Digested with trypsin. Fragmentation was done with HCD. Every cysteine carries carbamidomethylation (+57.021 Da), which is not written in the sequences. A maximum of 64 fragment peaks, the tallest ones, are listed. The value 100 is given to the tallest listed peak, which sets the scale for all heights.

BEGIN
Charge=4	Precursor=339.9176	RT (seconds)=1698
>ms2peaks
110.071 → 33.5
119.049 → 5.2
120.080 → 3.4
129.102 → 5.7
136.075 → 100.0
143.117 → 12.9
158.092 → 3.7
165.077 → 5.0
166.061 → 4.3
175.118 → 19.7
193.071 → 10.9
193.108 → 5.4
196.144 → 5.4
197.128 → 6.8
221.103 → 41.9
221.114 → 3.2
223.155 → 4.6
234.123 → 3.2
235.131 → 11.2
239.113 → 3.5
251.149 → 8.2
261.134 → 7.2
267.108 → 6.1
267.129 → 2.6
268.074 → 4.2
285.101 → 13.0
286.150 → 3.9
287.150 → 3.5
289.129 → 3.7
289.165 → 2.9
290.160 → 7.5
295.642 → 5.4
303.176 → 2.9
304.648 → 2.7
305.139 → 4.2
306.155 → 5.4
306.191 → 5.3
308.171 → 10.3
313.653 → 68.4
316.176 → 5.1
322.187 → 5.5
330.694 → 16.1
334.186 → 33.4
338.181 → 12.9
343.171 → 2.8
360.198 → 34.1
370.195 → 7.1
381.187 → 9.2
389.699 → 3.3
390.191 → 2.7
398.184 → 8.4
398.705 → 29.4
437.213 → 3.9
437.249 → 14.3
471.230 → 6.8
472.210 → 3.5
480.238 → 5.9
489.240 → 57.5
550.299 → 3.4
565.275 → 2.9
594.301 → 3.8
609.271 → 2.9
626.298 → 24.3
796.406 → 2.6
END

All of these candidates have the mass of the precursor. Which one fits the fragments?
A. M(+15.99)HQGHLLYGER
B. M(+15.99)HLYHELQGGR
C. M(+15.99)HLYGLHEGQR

Chosen: C (M(+15.99)HLYGLHEGQR).

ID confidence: confident, 99%
Marked peaks:
* 110.071 = Imm-H
* 136.075 = Imm-Y
* 158.092 = y1-NH3
* 175.118 = y1
* 221.103 = b2-CH4SO
* 223.155 = internal-HL-CO
* 239.113 = internal-HE-CO
* 251.149 = internal-HL
* 267.108 = internal-HE
* 285.101 = b2
* 286.150 = y2-NH3
* 303.176 = y2
* 304.648 = y5-H2O^2
* 305.139 = y5-NH3^2
* 308.171 = internal-GLH
* 313.653 = y5^2
* 334.186 = b3-CH4SO
* 343.171 = y3-NH3
* 360.198 = y3
* 370.195 = y6^2
* 389.699 = y7-H2O^2
* 390.191 = y7-NH3^2
* 398.184 = b3
* 398.705 = y7^2
* 437.213 = internal-GLHE
* 471.230 = y4-H2O
* 472.210 = y4-NH3
* 480.238 = y8^2
* 489.240 = y4
* 609.271 = y5-NH3
* 626.298 = y5
* 796.406 = y7